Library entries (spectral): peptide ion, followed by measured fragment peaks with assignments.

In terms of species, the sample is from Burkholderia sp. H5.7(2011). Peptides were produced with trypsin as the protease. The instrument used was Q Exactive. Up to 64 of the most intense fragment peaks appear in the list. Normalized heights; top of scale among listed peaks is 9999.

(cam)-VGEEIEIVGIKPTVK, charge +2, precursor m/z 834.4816
'129.102','6796' [a1+]
'136.076','1421'
'147.113','526' [y1+]
'175.119','1643'
'185.092','450'
'209.267','622'
'209.290','645'
'214.119','604' [b2+]
'280.164','442' [internal-PTV-H2O]
'284.162','513'
'297.153','547'
'298.141','540'
'298.176','4870' [internal-PTV]
'303.676','550'
'315.167','817' [a3+]
'316.114','648' [internal-GEE]
'316.185','1882'
'332.207','752'
'343.160','1423' [b3+]
'350.218','7411'
'415.181','737'
'426.270','457' [y4-H2O+]
'429.197','489' [internal-GEEI]
'444.281','3742' [y4+]
'472.203','3845' [b4+]
'501.304','696'
'550.295','726'
'572.377','695' [y5+]
'585.289','1573' [b5+]
'619.333','1533'
'619.839','3342'
'629.405','576'
'645.368','499'
'657.305','505'
'676.375','503'
'714.328','2925' [b6+]
'719.378','2087'
'728.380','1922'
'742.489','3039' [y7+]
'770.390','610'
'799.497','2108'
'823.396','663'
'827.411','643' [b7+]
'829.049','577'
'841.511','2837'
'842.485','2568'
'898.572','1808'
'913.526','509'
'954.618','579' [y9+]
'1014.483','738'
'1083.683','2900' [y10+]
'1084.665','753'
'1108.551','721'
'1140.701','1065'
'1141.635','770'
'1179.589','718'
'1196.750','605' [y11+]
'1221.651','695'
'1237.654','4069'
'1238.665','9999'
'1250.607','622'
'1318.702','7470'
'1325.789','533' [y12+]
'1511.865','686' [y14+]
How sure: 85%